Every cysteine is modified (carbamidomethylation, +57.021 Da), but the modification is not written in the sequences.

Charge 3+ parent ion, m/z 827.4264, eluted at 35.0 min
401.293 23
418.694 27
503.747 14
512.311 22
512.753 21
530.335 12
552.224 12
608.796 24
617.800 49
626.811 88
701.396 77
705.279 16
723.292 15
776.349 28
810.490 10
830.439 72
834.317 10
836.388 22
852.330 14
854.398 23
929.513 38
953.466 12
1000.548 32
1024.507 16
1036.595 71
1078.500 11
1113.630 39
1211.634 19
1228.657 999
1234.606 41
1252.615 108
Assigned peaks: b11 1024.507; y10-NH3 1211.634; y10 1228.657; b13-H2O 1234.606; b13 1252.615
Best candidate: SSLGLSPPGNNLDELLHGNFDRK - 0.35; else other - 0.65

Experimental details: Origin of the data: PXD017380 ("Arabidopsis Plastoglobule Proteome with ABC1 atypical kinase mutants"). Sample species: Arabidopsis thaliana. The study asks how loss of ABC1 atypical kinases changes the protein composition of chloroplast plastoglobules and thylakoids in Arabidopsis. Wild type and null mutants abc1k1, abc1k3 and abc1k6 were grown on soil, and plastoglobule and thylakoid proteins were separated on two gels (biological replicates). Each lane was cut into gel slices and analysed by label-free LC-MS/MS. The sample: strain: Col-0; time: 2.5 weeks growth; medium: soil, 16 hour photoperiod. Protease used: trypsin. MS used: Q Exactive.